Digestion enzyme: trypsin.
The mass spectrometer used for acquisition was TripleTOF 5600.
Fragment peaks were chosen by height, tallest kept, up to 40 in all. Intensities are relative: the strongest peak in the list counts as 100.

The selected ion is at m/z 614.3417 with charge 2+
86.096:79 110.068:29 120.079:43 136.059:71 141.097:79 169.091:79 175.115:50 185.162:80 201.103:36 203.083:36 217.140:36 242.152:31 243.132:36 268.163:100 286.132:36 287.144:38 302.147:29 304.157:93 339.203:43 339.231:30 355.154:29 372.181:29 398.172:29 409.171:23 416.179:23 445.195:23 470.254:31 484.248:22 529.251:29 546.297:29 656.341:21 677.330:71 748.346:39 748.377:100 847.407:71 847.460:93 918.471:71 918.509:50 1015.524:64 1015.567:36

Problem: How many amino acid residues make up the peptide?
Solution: Residues: 11.

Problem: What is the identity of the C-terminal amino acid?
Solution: R (arginine).

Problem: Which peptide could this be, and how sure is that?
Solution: VLPAVAMLEER
ID confidence: 99%

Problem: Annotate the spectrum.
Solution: 86.096 [L/I immonium], 175.115 [y1+], 185.162 [a2+], 242.152 [int AVA], 304.157 [y2+], 339.203 [int PAVA], 416.179 [y3-NH3+], 529.251 [y4-NH3+], 546.297 [y4+], 677.330 [y5+], 748.377 [y6+], 918.471 [y8+], 1015.524 [y9+]

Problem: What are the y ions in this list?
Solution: y1, y2, y4, y5, y6, y8 and y9.